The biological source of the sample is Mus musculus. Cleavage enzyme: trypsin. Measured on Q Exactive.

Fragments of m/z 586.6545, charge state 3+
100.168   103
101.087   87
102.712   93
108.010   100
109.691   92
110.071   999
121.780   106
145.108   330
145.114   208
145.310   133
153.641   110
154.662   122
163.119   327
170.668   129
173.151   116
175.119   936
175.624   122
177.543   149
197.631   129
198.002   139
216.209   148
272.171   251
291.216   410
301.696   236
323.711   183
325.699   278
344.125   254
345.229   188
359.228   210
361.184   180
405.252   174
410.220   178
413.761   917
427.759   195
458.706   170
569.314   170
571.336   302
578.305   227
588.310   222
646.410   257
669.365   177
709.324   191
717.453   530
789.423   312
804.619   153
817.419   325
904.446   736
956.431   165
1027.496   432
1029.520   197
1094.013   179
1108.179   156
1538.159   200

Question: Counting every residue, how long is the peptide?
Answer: Length: 13 residues.

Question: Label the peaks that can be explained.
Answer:
- y1 +R, 175.119
- y3 +GE, 361.184
- y5 +NL, 588.310
- y7 +TQ, 817.419
- y8 +S, 904.446
- b3 +(+144.10)-K(+144.10)TQ, 646.410
- b3++, 323.711
- b4 +A, 717.453
- b4++, 359.228
- b5++ +H, 427.759
- immonium H, 110.071
- whole tag, 145.108

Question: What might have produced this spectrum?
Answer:
#1 (+144.10)-K(+144.10)TQAHSTQNLGER (high, 99%)

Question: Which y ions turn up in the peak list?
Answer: y1, y3, y5, y7 and y8.

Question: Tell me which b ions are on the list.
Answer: b3, b4 and b5.

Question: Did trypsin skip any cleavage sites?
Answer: Missed after K1; count 1.